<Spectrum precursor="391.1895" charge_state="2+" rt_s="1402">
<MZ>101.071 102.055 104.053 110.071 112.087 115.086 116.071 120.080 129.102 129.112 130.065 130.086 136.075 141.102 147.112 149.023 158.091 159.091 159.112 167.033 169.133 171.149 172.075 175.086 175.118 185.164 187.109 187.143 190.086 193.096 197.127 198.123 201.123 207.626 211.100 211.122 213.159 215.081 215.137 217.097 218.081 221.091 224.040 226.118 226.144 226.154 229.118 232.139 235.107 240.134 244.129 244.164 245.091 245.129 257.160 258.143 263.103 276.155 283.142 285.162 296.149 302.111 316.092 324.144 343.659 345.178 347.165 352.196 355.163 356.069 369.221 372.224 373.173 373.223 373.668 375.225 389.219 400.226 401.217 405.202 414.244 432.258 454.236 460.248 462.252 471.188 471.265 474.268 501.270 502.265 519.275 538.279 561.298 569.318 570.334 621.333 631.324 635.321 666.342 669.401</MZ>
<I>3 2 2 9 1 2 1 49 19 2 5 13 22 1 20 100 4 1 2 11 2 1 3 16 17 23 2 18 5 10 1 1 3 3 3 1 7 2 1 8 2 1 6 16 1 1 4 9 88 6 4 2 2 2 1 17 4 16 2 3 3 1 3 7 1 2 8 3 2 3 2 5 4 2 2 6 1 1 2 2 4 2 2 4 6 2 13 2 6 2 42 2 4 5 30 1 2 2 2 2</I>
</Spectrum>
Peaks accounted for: 102.055 is imm(E), 120.080 is imm(F), 129.102 is y1-H2O, 130.086 is y1-NH3, 147.112 is y1, 226.118 is GSV-H2O internal, 235.107 is a2, 244.129 is GSV internal, 245.091 is b2-H2O, 258.143 is y2-H2O, 263.103 is b2, 276.155 is y2, 302.111 is b3-H2O, 373.173 is GSVE internal, 375.225 is y3, 462.252 is y4, 501.270 is y5-H2O, 519.275 is y5, 666.342 is y6
Best hit: DFGSVEK, 0.99
Modifications: none
Formula: C34H52N8O13
Monoisotopic mass: 780.3654 Da
Matched intensity: 41%
Bonds covered: 6 of 6
Measured neutral mass: 780.364 Da

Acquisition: enzyme=trypsin. Recorded on Q Exactive HF.